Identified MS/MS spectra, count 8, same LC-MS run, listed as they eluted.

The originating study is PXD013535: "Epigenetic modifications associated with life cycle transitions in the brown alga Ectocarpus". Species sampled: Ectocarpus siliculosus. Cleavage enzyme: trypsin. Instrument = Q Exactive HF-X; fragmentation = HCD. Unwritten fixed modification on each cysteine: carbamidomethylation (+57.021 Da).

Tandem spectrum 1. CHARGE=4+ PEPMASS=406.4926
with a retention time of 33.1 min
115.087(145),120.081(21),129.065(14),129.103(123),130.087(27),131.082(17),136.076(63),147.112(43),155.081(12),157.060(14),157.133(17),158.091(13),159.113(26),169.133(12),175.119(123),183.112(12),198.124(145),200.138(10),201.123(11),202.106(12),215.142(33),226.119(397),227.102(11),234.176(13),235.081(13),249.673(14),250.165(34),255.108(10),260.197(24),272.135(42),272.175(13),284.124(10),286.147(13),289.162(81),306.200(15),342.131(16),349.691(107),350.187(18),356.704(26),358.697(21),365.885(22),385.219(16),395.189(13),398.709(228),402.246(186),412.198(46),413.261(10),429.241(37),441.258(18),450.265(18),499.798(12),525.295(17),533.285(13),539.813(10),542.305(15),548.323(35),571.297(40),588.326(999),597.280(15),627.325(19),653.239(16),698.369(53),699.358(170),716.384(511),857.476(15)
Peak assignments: 129.10 y1-H2O, 130.09 y1-NH3, 147.11 y1, 250.17 y4-NH3 2+, 260.20 y2, 395.19 b4-NH3, 429.24 y7 2+, 525.30 b5, 857.48 y7
Likeliest peptide: KGPEIKLPEDQKLK [probable, 90%]
Bond coverage: 4 of 13 | Organism: Ectocarpus siliculosus | Measured neutral mass: 1621.941 Da | Order taken from the database: K1-I5, K6-L7, P8-K12

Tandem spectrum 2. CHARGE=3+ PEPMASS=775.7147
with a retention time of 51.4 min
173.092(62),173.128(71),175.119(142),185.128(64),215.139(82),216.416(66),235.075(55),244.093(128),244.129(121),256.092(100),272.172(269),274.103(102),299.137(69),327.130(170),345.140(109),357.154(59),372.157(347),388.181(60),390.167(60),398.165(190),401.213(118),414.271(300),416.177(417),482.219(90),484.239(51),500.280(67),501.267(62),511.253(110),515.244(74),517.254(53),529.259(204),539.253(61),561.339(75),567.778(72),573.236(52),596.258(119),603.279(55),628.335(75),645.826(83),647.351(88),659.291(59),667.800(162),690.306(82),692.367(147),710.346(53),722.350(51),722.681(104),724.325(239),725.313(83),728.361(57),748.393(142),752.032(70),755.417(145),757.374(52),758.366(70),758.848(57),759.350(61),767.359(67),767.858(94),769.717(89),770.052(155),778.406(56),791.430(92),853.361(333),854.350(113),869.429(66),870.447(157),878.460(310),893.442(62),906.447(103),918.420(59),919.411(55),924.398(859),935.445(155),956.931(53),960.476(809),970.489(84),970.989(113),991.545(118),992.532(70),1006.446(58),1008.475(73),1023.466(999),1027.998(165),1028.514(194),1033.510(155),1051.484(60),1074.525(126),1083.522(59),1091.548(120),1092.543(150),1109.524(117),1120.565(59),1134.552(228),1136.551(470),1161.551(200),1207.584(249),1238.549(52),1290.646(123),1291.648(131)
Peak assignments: 414.27 y4, 539.25 b9 2+, 603.28 b10 2+, 659.29 b11-NH3 2+, 667.80 b11 2+, 692.37 y6, 728.36 y18 3+, 752.03 y19 3+, 758.85 b13-H2O 2+, 759.35 b13-NH3 2+, 767.86 b13 2+, 769.72 precursor-H2O 3+, 770.05 precursor-H2O 3+ M+1, 791.43 y7, 878.46 y8, 906.45 y15 2+, 970.49 y16 2+, 970.99 y16 2+ M+1, 991.55 y9, 1028.00 y17 2+, 1083.52 y18-NH3 2+
Likeliest peptide: AAQDKDRYEQELSVYDGPLK [confident, 99%]
Bond coverage: 12 of 19 | Organism: Ectocarpus siliculosus | Measured neutral mass: 2324.122 Da | Order taken from the database: D6-E9, Y15-D16, G17-K20
Further peaks fit a co-eluting peptide: GDTAAIVAEQNCFR (2+), giving 175.12 y1, 274.10 b3, 345.14 b4, 416.18 b5, 482.22 y3, 529.26 b6, 596.26 y4, 853.36 y6, 924.40 y7, 1023.47 y8, 1136.55 y9, 1207.58 y10

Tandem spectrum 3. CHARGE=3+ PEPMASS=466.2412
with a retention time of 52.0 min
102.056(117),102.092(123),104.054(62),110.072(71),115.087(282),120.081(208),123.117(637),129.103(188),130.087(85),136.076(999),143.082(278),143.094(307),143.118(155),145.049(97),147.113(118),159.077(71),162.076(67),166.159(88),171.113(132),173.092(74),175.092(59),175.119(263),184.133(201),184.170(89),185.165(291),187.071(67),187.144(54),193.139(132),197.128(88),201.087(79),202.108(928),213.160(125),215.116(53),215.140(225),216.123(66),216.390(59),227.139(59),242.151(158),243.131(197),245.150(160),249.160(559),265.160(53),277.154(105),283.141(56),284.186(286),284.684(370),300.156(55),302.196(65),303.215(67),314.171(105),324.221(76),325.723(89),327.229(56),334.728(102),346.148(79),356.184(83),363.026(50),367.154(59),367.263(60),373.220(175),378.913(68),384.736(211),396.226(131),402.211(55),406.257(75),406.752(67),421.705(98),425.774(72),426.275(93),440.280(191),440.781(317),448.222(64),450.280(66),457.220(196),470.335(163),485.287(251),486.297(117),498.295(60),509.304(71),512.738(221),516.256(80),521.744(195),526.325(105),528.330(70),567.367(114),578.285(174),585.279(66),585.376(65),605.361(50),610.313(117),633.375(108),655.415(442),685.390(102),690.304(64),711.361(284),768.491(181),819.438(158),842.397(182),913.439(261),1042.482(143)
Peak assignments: 102.06 E immonium, 104.05 M immonium, 115.09 a2, 120.08 F immonium, 143.08 b2, 175.12 y1, 242.15 b3, 303.22 y2, 314.17 int. LEA, 356.18 y5 2+, 421.71 y6 2+, 448.22 y7-H2O 2+, 450.28 y3, 457.22 y7 2+, 512.74 y8-H2O 2+, 521.74 y8 2+, 578.29 y9 2+, 610.31 y4, 711.36 y5, 842.40 y6, 913.44 y7, 1042.48 y8
Likeliest peptide: AAVLEAMTCFKR [confident, 99%]
Bond coverage: 10 of 11 | Organism: Ectocarpus siliculosus | Measured neutral mass: 1395.702 Da | Order taken from the database: none
Further peaks fit a co-eluting peptide: LGEFIPTR (2+), giving 171.11 b2, 300.16 b3, 373.22 y3, 633.38 y5, 819.44 y7

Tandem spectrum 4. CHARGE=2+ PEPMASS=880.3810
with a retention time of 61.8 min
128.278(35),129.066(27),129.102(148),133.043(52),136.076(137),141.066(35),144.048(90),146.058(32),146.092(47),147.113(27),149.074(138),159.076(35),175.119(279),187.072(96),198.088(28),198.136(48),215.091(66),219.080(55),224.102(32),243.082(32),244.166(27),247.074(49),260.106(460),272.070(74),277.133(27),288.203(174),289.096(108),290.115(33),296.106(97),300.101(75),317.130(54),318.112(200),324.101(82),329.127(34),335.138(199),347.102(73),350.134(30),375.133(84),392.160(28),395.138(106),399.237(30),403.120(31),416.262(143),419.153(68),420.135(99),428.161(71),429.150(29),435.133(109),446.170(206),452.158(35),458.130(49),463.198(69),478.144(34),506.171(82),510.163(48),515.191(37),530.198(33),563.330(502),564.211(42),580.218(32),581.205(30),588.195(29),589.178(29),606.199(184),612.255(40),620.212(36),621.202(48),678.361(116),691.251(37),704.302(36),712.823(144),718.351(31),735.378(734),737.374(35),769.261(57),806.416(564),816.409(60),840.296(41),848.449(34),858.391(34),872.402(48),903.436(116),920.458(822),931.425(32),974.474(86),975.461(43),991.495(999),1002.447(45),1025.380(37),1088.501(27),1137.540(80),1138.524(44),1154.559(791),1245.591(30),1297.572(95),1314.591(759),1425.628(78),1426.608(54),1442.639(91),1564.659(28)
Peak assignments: 129.07 int. AG, 133.04 C(cam) immonium, 136.08 Y immonium, 159.08 a2, 175.12 y1, 187.07 b2, 219.08 int. DM-CO, 247.07 int. DM, 260.11 int. MQ, 288.20 y2, 289.10 int. QC, 290.12 a3, 296.11 int. CY-CO, 300.10 b3-H2O, 318.11 b3, 324.10 int. CY, 375.13 int. DMQ, 395.14 int. CYA, 399.24 y3-NH3, 416.26 y3, 420.14 int. MQC, 428.16 b4-H2O, 446.17 b4, 452.16 int. QCY, 563.33 y4, 588.20 b5-H2O, 589.18 b5-NH3, 606.20 b5, 678.36 y5, 712.82 y12-H2O 2+, 718.35 y6-NH3, 735.38 y6, 769.26 b6, 806.42 y7, 840.30 b7, 903.44 y8-NH3, 920.46 y8, 974.47 y9-NH3, 991.50 y9, 1025.38 b9, 1137.54 y10-NH3, 1154.56 y10, 1297.57 y11-NH3, 1314.59 y11, 1425.63 y12-NH3, 1442.64 y12
Likeliest peptide: ADMQCYANAGDFQLR [confident, 99%]
Bond coverage: 13 of 14 | Organism: Ectocarpus siliculosus | Measured neutral mass: 1758.747 Da | Order taken from the database: A1-D2

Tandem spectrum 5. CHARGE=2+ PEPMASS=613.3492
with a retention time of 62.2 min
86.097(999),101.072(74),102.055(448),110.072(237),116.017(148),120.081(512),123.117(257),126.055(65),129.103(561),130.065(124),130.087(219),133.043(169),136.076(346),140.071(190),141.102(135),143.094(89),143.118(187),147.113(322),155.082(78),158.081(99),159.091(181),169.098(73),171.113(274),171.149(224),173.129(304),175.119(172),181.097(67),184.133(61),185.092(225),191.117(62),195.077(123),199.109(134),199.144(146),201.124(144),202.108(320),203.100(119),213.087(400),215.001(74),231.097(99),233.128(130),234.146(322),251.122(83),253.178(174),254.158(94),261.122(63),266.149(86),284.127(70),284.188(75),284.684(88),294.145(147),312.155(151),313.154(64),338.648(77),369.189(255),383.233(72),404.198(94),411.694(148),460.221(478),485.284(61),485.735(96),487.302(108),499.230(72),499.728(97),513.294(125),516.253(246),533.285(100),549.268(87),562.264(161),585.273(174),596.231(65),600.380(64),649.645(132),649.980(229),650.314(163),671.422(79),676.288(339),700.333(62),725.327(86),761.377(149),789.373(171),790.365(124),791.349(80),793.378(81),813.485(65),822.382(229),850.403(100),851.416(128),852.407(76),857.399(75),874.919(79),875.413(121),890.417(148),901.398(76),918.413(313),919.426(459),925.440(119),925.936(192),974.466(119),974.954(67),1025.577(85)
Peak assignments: 86.10 L/I immonium, 173.13 a2, 175.12 y1, 201.12 b2, 487.30 y5, 513.29 y11 2+, 600.38 y6, 671.42 y7, 813.49 y9, 1025.58 y11
Likeliest peptide: TVPDAAAIGAALR [probable, 90%]
Bond coverage: 6 of 12 | Organism: Ectocarpus siliculosus | Measured neutral mass: 1224.684 Da | Order taken from the database: T1-V2, P3-D4, G9-L12

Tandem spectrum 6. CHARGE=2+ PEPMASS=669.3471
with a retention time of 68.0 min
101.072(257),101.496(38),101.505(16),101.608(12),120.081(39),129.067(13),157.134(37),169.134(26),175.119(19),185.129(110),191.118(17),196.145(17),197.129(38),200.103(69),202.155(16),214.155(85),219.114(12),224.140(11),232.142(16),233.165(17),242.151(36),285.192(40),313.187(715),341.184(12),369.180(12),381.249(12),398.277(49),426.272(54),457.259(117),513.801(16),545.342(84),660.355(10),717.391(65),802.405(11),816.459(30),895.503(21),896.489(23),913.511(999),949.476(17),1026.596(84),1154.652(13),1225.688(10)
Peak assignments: 101.07 Q immonium, 120.08 F immonium, 175.12 y1, 233.17 a2, 802.41 y7, 949.48 y8
Likeliest peptide: FLQFGDVVEQR [probable, 90%]
Bond coverage: 3 of 10 | Organism: Ectocarpus siliculosus | Measured neutral mass: 1336.680 Da | Order taken from the database: F1-Q3, G5-Q10
Further peaks fit a co-eluting peptide: IAQIPVGDSLLGR (2+), giving 185.13 b2, 232.14 y2, 313.19 b3, 426.27 b4, 545.34 y5, 717.39 y7, 816.46 y8, 913.51 y9, 1026.60 y10, 1154.65 y11, 1225.69 y12

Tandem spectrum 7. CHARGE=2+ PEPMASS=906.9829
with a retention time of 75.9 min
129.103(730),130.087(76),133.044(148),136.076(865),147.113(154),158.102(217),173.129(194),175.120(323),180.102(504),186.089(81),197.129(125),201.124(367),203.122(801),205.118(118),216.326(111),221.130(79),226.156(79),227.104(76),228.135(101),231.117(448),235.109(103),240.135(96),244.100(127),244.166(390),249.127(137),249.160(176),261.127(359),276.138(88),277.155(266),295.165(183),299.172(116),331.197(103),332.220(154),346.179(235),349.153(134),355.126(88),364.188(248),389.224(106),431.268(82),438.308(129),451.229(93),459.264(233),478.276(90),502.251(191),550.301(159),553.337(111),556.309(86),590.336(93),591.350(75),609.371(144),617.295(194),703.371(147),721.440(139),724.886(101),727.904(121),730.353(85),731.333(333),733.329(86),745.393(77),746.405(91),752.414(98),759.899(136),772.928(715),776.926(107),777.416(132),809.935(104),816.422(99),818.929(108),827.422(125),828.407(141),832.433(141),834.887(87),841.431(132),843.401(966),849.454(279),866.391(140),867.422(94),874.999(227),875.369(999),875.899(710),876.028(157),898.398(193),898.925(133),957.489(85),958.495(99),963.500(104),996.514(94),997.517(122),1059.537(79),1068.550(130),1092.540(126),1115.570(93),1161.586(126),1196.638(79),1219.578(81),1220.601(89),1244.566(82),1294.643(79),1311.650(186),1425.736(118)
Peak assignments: 136.08 Y immonium, 197.13 b2-CH4SO, 261.13 b2, 277.16 y2-H2O, 295.17 y2, 389.22 b3, 438.31 b4-CH4SO, 553.34 b5-CH4SO, 745.39 b6, 759.90 b13 2+, 776.93 y13 2+, 816.42 b7, 832.43 b14-H2O 2+, 841.43 b14 2+, 963.50 b8, 997.52 y8, 1092.54 b9, 1196.64 y10, 1294.64 y11-NH3, 1311.65 y11
Likeliest peptide: LM[Oxidation]KLDQAFEKLNAYL [probable, 90%]
Bond coverage: 10 of 14 | Organism: Ectocarpus siliculosus | Measured neutral mass: 1811.951 Da | Order taken from the database: L1-M2, K10-A13

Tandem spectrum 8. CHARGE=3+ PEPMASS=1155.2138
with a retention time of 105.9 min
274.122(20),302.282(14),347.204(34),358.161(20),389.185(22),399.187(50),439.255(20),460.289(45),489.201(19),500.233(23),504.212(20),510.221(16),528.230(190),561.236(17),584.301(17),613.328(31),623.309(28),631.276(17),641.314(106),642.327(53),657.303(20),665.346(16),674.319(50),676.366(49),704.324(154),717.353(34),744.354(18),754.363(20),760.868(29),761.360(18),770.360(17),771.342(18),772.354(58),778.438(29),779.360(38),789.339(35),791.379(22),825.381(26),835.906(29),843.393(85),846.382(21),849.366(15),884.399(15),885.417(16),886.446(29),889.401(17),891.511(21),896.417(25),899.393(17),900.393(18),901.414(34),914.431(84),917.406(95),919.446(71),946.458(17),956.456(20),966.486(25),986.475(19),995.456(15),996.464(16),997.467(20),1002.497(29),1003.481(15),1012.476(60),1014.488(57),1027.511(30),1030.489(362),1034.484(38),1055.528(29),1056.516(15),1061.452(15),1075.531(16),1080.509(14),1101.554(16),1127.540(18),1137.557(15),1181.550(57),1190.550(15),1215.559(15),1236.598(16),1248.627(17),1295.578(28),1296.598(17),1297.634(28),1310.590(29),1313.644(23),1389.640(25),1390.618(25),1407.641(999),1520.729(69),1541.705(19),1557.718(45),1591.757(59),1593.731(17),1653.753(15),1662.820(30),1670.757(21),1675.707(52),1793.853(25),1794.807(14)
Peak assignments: 274.12 int. MAA, 347.20 y3, 358.16 int. DEL, 389.19 b3, 399.19 int. PSVD, 460.29 y4, 489.20 int. DELM, 504.21 b4, 528.23 int. PSVDE, 561.24 b5, 641.31 int. PSVDEL, 674.32 b6, 676.37 y6, 704.32 y12 2+, 760.87 y13 2+, 771.34 b7-H2O, 789.34 b7, 791.38 y7, 899.39 b9-H2O, 900.39 b9-H2O M+1, 917.41 b9, 919.45 y8, 966.49 b10-CH4SO, 1002.50 a10, 1012.48 b10-H2O, 1030.49 b10, 1034.48 y9, 1127.54 b11, 1181.55 y10, 1310.59 y11, 1313.64 b13, 1389.64 y12-H2O, 1390.62 y12-NH3, 1407.64 y12, 1520.73 y13, 1557.72 b15, 1591.76 y14, 1593.73 y30-NH3 2+, 1653.75 b16-NH3, 1662.82 y15, 1793.85 y16
Likeliest peptide: M[Oxidation]LQDGIDGAIPSVDELMAAIPEFDQDTDIATR [confident, 99%]
Bond coverage: 23 of 31 | Organism: Ectocarpus siliculosus | Measured neutral mass: 3462.620 Da | Order taken from the database: M1-Q3, G8-A9, S12-V13, D14-E15, T27-D28, A30-R32